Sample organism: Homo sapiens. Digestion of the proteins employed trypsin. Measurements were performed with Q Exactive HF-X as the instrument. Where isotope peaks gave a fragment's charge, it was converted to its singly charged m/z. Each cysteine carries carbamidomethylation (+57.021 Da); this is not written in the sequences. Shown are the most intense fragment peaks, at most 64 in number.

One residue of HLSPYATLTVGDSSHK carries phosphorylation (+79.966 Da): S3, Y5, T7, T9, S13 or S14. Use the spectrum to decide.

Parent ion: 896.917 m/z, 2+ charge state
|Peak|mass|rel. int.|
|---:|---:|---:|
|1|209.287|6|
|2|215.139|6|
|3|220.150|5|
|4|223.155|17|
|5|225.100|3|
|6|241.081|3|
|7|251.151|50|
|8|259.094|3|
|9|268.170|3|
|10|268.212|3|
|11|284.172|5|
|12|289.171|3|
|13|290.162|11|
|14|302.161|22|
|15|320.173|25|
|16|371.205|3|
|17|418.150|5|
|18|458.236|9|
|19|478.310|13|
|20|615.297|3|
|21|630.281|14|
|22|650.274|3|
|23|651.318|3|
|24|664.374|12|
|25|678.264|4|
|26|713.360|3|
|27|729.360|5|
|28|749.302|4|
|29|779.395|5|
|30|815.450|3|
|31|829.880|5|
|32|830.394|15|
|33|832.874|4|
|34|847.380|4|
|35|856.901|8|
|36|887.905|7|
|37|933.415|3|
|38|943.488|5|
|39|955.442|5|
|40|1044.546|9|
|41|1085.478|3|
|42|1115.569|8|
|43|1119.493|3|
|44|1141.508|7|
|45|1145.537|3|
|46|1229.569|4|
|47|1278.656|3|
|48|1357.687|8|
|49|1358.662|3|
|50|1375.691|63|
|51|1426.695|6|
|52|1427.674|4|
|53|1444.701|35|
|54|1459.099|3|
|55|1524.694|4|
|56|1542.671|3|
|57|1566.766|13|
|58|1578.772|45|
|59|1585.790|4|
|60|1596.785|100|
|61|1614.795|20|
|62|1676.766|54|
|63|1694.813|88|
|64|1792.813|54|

A fit to b3 at 418.150 and y13 at 1375.691 is obtained with S3 and not with Y5. When tested against y10 at 1044.546, y11 at 1115.569 and y13 at 1375.691, the placement at S3 holds and the placement at T7 does not. Checked against y8 at 830.394, y10 at 1044.546 and y13 at 1375.691: S3 fits, no fit for T9. The modification is placed on S3, which gives HLS[+79.9663]PYATLTVGDSSHK.

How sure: 99%
Peak labels: 223.155 = a2, 251.151 = b2, 284.172 = y2, 320.173 = b3-H3PO4, 371.205 = y3, 418.150 = b3, 458.236 = y4, 630.281 = y6, 650.274 = a5, 651.318 = b6-H3PO4, 678.264 = b5, 729.360 = y7, 749.302 = b6, 779.395 = y15-H3PO4++, 830.394 = y8, 887.905 = p-H2O++, 943.488 = y9, 1044.546 = y10, 1115.569 = y11, 1145.537 = b10-H2O, 1357.687 = y13-H2O, 1358.662 = y13-NH3, 1375.691 = y13, 1444.701 = y14-H3PO4, 1524.694 = y14-H2O, 1542.671 = y14